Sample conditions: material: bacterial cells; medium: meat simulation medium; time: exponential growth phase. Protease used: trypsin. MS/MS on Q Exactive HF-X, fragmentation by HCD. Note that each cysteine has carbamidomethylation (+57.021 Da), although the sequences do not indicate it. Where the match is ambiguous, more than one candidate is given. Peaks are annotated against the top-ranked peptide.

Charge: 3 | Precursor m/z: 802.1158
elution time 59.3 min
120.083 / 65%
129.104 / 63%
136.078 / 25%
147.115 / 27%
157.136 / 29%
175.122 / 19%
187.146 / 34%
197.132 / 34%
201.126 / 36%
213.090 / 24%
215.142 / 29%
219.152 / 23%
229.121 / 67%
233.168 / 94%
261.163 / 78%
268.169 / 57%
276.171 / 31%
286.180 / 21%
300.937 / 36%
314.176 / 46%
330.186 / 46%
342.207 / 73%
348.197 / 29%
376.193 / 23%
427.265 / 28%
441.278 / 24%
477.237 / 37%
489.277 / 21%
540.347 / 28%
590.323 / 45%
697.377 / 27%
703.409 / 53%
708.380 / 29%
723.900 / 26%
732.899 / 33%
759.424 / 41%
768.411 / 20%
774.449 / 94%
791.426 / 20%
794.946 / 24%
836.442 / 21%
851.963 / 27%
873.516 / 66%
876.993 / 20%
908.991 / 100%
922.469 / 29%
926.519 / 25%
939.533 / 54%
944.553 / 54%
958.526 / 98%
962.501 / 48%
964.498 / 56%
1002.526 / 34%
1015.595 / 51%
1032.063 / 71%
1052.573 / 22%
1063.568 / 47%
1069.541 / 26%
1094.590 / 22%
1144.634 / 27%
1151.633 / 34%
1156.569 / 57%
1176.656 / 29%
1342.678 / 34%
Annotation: 147.115 [y1] | 962.501 [y8] | 759.424 [y14²⁺] | 794.946 [y15²⁺] | 851.963 [y16²⁺] | 908.991 [y17²⁺] | 958.526 [y18²⁺] | 1032.063 [y19²⁺] | 229.121 [b2] | 342.207 [b3] | 489.277 [b4] | 129.104 [y1-H2O] | 876.993 [y17-CH4SO²⁺] | 926.519 [y18-CH4SO²⁺] | 201.126 [a2] | 376.193 [int(DIF)] | 120.083 [Imm-F]
Possible peptides:
- LDIFVNNAASGVLKPVM(ox)ELTEK | 0.90
Modifications: oxidation on M17 | Molecular formula: C107H178N26O34S | Monoisotopic mass: 2403.2719 Da | Precursor error: +22.3 ppm | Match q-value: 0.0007 | Measured neutral mass: 2403.326 Da
Looks chimeric with: VDVLLVQQGLFDTR (2+, m/z 801.96): 175.122 [y1] | 276.171 [y2] | 314.176 [b3] | 427.265 [b4] | 540.347 [b5] | 708.380 [y6] | 836.442 [y7] | 964.498 [y8] | 1063.568 [y9] | 1176.656 [y10]